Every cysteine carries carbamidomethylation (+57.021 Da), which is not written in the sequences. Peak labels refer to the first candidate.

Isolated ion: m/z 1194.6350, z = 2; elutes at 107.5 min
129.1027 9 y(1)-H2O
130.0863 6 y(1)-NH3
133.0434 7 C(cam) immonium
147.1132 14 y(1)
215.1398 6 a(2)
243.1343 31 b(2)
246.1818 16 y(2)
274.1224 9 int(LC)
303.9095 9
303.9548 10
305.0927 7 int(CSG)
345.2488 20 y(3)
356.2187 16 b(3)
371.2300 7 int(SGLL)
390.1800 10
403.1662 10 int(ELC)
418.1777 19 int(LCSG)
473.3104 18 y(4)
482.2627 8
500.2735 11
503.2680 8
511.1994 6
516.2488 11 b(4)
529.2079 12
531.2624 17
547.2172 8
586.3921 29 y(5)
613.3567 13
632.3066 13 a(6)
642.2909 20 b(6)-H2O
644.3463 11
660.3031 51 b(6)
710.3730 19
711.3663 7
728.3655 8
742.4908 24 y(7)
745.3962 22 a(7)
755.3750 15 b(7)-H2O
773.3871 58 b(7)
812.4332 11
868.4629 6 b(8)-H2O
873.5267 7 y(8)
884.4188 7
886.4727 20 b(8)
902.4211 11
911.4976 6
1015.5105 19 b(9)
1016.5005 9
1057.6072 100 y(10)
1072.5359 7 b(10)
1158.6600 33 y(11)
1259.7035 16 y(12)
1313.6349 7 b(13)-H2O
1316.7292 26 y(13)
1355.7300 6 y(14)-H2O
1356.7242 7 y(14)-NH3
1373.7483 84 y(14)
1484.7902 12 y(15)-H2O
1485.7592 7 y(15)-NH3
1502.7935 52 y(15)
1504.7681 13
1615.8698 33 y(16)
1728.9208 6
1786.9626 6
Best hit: IELCSGLLEGGTTPSMGVLQVVK
Assignment confidence: 99%
Precursor error: +4.8 ppm
Matched intensity: 80%
Bond coverage: 18 of 22
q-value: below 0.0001
Order not shown by the fragments: I1-E2, S5-G6, P14-S15, G17-V18

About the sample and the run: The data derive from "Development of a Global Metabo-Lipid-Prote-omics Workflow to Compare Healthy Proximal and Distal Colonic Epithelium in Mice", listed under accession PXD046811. Sample from Mus musculus. Sample details: genotype: wild type; health: healthy. Cleaved with trypsin. The peptide ions were fragmented by HCD; the mass spectrometer was Q Exactive HF-X.